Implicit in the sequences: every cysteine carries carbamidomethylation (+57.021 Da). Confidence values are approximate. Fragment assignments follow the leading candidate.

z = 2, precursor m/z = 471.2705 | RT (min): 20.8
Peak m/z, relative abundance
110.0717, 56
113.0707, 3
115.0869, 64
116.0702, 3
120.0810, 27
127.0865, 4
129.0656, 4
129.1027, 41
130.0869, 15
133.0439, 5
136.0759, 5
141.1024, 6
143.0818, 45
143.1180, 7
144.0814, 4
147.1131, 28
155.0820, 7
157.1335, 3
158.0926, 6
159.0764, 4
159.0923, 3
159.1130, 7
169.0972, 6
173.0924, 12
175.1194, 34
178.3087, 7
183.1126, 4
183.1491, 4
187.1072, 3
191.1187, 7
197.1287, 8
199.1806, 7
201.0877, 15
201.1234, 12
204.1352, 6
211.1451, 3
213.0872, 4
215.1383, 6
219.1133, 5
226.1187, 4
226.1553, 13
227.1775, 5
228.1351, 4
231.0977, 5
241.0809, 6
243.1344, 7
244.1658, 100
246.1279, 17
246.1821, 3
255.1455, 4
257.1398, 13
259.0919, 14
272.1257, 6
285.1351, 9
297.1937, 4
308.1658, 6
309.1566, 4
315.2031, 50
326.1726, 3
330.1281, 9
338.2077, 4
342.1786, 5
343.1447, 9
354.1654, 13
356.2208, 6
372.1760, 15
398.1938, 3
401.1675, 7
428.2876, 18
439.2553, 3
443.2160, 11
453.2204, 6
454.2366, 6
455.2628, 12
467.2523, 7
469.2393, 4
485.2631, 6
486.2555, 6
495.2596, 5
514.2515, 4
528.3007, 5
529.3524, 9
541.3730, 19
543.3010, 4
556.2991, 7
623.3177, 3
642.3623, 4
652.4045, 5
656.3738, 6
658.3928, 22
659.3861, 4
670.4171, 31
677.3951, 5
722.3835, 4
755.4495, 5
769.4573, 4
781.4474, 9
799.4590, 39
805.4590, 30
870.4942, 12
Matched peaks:
115.0869 → a2
129.1027 → y1-H2O
130.0869 → y1-NH3
143.0818 → b2
147.1131 → y1
226.1553 → y2-H2O
244.1658 → y2
272.1257 → b3
297.1937 → y3-H2O
315.2031 → y3
330.1281 → internal AEE
338.2077 → internal ELL-H2O
354.1654 → internal EEL-H2O
356.2208 → internal ELL
372.1760 → internal EEL
401.1675 → b4
428.2876 → y4
443.2160 → internal AEEL
485.2631 → internal EELL
486.2555 → a5
514.2515 → b5
541.3730 → y5
652.4045 → y6-H2O
670.4171 → y6
781.4474 → y7-H2O
799.4590 → y7
870.4942 → y8
Interpretation: AAEELLAPK
Conf.: 99%
Modifications: none
Matched intensity: 50%
Bond coverage: 8 of 8
Neutral mass: 940.526 Da
Order not fixed by the main ion series: none

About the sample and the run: Digest: trypsin. Instrument: Orbitrap Fusion Lumos; fragmentation: HCD.